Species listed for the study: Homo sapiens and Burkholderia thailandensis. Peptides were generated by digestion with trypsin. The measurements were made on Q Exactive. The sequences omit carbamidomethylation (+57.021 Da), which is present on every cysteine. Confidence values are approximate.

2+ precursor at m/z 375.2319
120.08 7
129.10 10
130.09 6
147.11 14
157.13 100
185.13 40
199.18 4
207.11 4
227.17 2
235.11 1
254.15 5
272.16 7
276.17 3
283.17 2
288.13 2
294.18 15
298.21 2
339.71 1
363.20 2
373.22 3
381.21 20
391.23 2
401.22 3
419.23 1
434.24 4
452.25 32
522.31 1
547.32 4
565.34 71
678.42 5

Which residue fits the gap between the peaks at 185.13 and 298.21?
The interval measures 113.08 and matches leucine or isoleucine (L/I), residue mass 113.08.

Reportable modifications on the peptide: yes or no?
No, there is none to report.

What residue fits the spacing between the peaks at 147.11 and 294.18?
The separation is 147.07, consistent with phenylalanine (F) at residue mass 147.07.

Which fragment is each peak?
120.08 -> imm. F; 129.10 -> y1-H2O; 130.09 -> y1-NH3; 147.11 -> y1; 157.13 -> a2; 185.13 -> b2; 199.18 -> int. LL-CO; 207.11 -> int. SF-CO; 227.17 -> int. LL; 235.11 -> int. SF; 254.15 -> int. LAS-H2O; 272.16 -> int. LAS; 276.17 -> y2-H2O; 283.17 -> y5++; 294.18 -> y2; 298.21 -> b3; 339.71 -> y6++; 363.20 -> y3-H2O; 381.21 -> y3; 419.23 -> int. LASF; 434.24 -> y4-H2O; 452.25 -> y4; 547.32 -> y5-H2O; 565.34 -> y5; 678.42 -> y6

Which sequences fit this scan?
1. ALLASFK (very strong)

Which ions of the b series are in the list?
b2 and b3.

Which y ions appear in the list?
y1, y2, y3, y4, y5 and y6.